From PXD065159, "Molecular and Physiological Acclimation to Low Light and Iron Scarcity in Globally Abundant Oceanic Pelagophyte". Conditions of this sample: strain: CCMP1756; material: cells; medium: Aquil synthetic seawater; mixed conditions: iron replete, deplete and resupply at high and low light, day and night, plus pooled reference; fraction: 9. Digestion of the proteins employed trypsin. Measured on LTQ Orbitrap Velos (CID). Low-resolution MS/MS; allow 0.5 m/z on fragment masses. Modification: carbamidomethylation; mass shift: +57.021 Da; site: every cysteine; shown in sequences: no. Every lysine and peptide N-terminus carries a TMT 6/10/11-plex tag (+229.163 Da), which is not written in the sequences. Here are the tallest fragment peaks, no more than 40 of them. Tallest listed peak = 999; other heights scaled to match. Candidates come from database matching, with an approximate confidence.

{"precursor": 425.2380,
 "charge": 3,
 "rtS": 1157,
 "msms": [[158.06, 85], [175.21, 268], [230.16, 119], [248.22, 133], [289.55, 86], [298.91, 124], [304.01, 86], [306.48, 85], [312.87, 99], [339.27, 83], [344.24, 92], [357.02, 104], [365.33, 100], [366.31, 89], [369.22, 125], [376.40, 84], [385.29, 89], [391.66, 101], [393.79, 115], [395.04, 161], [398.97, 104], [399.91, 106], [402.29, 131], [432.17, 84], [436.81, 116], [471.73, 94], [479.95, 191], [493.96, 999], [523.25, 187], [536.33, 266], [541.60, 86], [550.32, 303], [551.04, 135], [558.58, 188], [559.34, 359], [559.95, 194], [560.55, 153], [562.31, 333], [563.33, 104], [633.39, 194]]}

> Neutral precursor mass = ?
1272.692 Da. Working: subtract the proton mass 1.00728 from the m/z, then multiply by 3.

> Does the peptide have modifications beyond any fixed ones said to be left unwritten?
No, nothing to report.

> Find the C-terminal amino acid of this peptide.
Arginine, written R.

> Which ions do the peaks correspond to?
175.21 is y1, 402.29 is y3, 562.31 is y4, 633.39 is y5, 357.02 is b5^2+, 436.81 is b6^2+, 493.96 is b7^2+, 550.32 is b8^2+, 385.29 is y3-17, 563.33 is y4 isotope

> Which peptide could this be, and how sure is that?
RPGTACNLR
Assignment confidence: 0.99
Other candidates: none

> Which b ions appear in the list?
b5, b6, b7 and b8.

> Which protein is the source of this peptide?
Uncharacterized protein (PCAL00307_LOCUS6527, A0A7S3ZQY7), residues 165 to 173 (shared; other genes: 1).